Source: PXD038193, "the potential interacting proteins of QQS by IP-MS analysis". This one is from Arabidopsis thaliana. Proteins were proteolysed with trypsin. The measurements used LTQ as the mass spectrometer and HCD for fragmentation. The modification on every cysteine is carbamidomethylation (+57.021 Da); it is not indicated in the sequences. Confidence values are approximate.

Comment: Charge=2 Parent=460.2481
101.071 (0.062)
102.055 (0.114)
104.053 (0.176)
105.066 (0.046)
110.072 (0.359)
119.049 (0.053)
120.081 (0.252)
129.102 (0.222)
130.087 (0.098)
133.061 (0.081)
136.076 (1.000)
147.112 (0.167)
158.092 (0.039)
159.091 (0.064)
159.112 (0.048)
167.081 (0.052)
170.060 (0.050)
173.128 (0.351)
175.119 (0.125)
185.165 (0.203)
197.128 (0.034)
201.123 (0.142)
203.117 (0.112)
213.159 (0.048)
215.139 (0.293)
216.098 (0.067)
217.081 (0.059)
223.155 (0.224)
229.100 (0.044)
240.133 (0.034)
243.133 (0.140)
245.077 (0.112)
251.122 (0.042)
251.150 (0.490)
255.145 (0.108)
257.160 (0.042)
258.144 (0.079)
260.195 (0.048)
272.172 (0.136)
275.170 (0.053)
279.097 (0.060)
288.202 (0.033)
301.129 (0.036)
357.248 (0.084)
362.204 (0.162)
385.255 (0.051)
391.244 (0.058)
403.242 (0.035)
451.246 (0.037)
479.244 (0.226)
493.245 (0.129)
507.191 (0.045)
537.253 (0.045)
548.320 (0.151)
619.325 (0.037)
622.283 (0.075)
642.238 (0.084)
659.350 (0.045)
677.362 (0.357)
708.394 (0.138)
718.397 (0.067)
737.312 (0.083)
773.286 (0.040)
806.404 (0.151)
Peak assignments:
175.119	y(1) +R
272.172	y(2) +P
385.255	y(3) +L
548.320	y(4) +Y
677.362	y(5) +E
806.404	y(6) +E
243.133	b(2) +LE
158.092	y(1)-NH3
255.145	y(2)-NH3
659.350	y(5)-H2O
215.139	a(2)
451.246	p-H2O++
102.055	imm(E)
136.076	imm(Y)
Possible sequences:
1. LEEYLPR (0.99)
Mods: none; Formula: C42H66N10O13; Monoisotopic mass: 918.4811 Da; Backbone bonds with an ion: 6 of 6; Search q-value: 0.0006; Observed mass: 918.482 Da
Probable second peptide in the scan: HLPMYDEMSQK [z=3] - y(1) 147.112, b(2) 251.150, y(2) 275.170, y(3) 362.204, b(4) 479.244, y(4) 493.245, y(5) 622.283, y(6) 737.312